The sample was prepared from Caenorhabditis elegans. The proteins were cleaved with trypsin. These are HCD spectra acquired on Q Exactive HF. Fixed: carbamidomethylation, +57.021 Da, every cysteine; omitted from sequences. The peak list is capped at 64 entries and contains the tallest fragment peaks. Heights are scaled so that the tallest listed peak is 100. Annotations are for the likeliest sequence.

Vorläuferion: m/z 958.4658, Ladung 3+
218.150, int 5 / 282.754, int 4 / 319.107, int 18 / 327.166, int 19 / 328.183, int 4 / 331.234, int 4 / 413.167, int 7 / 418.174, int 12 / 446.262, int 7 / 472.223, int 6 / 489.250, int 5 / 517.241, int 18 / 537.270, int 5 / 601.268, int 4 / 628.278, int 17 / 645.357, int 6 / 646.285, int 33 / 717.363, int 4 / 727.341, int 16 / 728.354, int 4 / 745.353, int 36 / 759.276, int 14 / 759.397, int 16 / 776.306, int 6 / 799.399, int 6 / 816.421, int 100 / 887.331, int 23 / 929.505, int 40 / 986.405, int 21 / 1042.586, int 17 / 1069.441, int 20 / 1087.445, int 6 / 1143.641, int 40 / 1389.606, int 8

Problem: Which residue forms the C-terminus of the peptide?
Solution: Lysine, K.

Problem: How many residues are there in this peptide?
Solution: Peptide length = 28 residues.

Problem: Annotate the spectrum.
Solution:
ion	m/z
y2 +AK	218.150
y3 +L	331.234
y4 +D	446.262
y6 +AQ	645.357
y7 +N	759.397
y8 +G	816.421
y9 +I	929.505
y10 +L	1042.586
y11 +T	1143.641
b3 +TGC	319.107
b4 +V	418.174
b5 +V	517.241
b6 +E	646.285
b7 +V	745.353
y8-NH3	799.399
b6-H2O	628.278
b7-H2O	727.341
a5	489.250
a7	717.363
internal-PAED	413.167

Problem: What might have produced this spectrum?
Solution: TGCVVEVPAEDSGSDQVTLIGNAQDLAK (0.99)